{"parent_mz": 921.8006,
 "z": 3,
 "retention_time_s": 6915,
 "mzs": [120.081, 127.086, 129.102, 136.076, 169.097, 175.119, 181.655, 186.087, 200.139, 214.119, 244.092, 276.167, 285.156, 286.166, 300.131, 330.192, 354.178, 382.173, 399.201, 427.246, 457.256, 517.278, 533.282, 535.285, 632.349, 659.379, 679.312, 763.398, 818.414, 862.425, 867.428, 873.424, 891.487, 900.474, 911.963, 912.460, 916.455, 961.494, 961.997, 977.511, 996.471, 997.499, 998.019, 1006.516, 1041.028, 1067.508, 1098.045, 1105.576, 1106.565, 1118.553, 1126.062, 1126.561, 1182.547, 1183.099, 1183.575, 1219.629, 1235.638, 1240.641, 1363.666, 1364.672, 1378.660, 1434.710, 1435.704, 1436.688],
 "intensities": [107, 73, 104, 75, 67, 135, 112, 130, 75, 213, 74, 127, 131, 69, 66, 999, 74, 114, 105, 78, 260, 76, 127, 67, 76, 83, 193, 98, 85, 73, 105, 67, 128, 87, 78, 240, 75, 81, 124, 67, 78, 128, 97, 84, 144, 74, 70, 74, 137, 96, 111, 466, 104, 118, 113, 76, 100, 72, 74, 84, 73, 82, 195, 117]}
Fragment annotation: 175.119 y(1) +R; 276.167 y(2) +T; 867.428 y(7); 996.471 y(8) +E; 1067.508 y(9) +A; 1182.547 y(10) +D; 1378.660 y(12) +PV; 912.460 b(9)-18; 120.081 immonium F
Interpretation: IDVVFNNAGVSLVGPVDAETFLDDTR
ID confidence: 0.90
Mods: none; Chemical formula: C122H191N31O42; Calculated mass: 2762.3763 Da; Mass error: +1.3 ppm; Bond coverage: 7 of 25; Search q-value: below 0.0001; Organism: Mycobacterium tuberculosis; Neutral mass: 2762.380 Da
Apparently also in the isolation window: VNANIGNSAVTSSIAEEVDKMVWATR [z=3] - 214.119 b(2); 285.156 b(3); 399.201 b(4); 763.398 y(6); 1006.516 y(8); 1434.710 y(12)

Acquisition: The biological material was derived from Mycobacterium tuberculosis H37Rv. For digestion, trypsin was used. Tandem mass spectra were obtained on Orbitrap Eclipse.